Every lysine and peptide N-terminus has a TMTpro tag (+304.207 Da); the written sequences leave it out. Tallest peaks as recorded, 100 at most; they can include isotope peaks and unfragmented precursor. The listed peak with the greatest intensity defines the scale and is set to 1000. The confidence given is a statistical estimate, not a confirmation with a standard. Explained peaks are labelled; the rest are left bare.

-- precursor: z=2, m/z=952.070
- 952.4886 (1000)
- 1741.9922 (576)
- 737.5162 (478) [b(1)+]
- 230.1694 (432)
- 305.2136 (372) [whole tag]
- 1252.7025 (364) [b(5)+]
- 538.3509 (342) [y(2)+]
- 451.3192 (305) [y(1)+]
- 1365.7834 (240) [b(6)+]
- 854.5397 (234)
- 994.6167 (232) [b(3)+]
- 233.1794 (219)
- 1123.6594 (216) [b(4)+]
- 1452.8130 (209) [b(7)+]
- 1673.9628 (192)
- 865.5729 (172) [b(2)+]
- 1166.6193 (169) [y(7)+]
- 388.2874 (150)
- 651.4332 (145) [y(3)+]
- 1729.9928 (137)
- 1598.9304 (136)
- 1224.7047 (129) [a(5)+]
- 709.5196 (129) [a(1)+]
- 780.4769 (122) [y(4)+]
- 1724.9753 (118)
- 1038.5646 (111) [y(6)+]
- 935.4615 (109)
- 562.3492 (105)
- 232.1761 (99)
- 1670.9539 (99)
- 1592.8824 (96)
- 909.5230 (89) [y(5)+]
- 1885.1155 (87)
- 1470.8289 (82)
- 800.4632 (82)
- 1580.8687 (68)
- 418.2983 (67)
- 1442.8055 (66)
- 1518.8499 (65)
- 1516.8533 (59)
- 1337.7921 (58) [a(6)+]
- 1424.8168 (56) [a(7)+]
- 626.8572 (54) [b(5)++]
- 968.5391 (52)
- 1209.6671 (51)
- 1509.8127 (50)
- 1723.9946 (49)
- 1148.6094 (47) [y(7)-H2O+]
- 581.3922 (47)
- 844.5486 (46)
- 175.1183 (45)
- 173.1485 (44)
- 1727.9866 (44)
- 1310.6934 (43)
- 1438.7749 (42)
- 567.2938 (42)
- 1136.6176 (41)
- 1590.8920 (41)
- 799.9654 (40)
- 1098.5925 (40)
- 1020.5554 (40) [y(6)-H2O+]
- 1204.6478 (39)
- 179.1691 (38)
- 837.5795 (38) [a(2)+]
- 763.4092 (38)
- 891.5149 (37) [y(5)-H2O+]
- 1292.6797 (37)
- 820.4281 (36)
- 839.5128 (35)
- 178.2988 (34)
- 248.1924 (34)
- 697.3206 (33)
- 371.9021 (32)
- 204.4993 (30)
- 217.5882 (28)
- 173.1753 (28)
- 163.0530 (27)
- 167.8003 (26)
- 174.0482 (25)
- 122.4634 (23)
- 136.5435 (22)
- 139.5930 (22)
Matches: {"KQEEELSK": "99%"}
Formula: C65[13C]21H146N14[15N]6O26; Theoretical neutral mass: 1902.1244 Da; Intensity explained: 43%; Bonds covered: 7 of 7; Stretches of unproven order: none

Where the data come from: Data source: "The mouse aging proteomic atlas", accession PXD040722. organism=Mus musculus. Sample details: strain: C57BL/6J; genotype: wild type; mixed in run: ages 6, 15, 24 and 30 months. The proteins underwent trypsin digestion. The experiment used Orbitrap Fusion Lumos as its mass spectrometer.